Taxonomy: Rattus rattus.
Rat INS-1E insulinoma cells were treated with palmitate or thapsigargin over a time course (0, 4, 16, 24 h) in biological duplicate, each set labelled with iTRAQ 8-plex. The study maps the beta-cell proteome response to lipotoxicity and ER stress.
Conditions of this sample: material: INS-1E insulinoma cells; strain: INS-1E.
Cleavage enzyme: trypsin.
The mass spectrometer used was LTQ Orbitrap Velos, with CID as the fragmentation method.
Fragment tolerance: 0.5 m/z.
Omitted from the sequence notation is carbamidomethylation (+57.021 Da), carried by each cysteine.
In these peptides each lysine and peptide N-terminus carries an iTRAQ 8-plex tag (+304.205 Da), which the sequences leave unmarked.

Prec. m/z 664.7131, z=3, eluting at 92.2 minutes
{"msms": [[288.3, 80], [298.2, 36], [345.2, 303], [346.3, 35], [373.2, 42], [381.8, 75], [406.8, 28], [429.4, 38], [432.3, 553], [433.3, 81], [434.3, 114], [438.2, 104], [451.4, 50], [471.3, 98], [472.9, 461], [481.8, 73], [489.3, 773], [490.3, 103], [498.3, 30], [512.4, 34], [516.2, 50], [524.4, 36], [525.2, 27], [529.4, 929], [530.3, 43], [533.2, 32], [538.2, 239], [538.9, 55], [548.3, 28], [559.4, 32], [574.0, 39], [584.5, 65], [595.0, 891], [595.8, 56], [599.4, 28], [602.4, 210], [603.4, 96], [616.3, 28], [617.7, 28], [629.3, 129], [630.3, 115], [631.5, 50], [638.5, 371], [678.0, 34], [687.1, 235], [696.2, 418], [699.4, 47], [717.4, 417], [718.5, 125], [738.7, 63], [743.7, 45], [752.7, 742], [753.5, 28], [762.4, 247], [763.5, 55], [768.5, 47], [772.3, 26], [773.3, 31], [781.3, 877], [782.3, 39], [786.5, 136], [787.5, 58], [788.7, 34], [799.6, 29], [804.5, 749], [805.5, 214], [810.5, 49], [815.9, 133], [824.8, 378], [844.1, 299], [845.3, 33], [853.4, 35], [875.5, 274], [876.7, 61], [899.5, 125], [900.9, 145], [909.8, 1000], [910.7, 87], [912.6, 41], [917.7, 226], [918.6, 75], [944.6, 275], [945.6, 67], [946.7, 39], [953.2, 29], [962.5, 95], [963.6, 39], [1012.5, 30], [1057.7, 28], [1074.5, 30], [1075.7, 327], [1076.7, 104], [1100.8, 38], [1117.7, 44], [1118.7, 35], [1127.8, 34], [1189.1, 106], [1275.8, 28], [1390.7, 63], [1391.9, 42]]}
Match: ESQILSLLSDIGSGIR, 0.99
Mods: only the fixed ones; Bonds covered: 13 of 15; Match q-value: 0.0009; Protein match: Inhibitor of nuclear factor kappa-B kinase subunit alpha (Chuk, A6JHE8); Location: 118-133; Measured neutral mass: 1991.117 Da; Residues whose order the peaks leave open: S2-I4
Fragment ions: [(909.8, "b15++"), (595.0, "b8++"), (781.3, "b12++"), (489.3, "y5+"), (804.5, "y8+"), (752.7, "b11++"), (432.3, "y4+"), (696.2, "b10++"), (717.4, "y7+"), (824.8, "b13++"), (638.5, "b9++"), (1075.7, "b7+"), (345.2, "y3+"), (844.1, "b14-H2O++"), (944.6, "b6-H2O+"), (875.5, "b5+"), (762.4, "b4+"), (687.1, "b10-H2O++"), (917.7, "y9+"), (805.5, "y8+ M+1"), (602.4, "y6+"), (629.3, "b9-H2O++"), (718.5, "y7+ M+1"), (899.5, "y9-H2O+"), (434.3, "b1+"), (438.2, "b5++"), (1076.7, "b7+ M+1"), (490.3, "y5+ M+1"), (471.3, "y5-H2O+"), (603.4, "y6+ M+1"), (962.5, "b6+"), (433.3, "y4+ M+1"), (288.3, "y2+"), (918.6, "y9+ M+1"), (1390.7, "b10+"), (876.7, "b5+ M+1"), (763.5, "b4+ M+1"), (699.4, "y7-H2O+"), (1117.7, "y11+"), (963.6, "b6+ M+1"), (1118.7, "y11+ M+1"), (559.4, "y11++"), (1057.7, "b7-H2O+"), (1275.8, "b9+")]